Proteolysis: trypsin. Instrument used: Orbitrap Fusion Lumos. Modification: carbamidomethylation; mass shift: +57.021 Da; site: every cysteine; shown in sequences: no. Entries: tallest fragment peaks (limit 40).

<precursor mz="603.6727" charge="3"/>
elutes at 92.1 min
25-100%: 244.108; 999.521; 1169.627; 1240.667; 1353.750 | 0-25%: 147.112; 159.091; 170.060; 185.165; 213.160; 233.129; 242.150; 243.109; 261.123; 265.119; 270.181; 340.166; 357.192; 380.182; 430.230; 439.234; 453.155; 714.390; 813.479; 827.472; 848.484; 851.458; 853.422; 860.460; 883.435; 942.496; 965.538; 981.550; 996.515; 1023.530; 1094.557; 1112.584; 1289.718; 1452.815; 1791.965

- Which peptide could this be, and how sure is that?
  1) WGLVIAGIGDLQRPADK 0.99

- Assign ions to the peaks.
  147.112 y1
159.091 Imm-W
185.165 internal LV-CO
213.160 internal LV
242.150 internal LQ
244.108 b2
270.181 internal GLV
357.192 b3
430.230 y4
714.390 y6
827.472 y7
942.496 y8
999.521 y9
1169.627 y11
1240.667 y12
1353.750 y13
1452.815 y14

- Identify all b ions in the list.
  b2 and b3.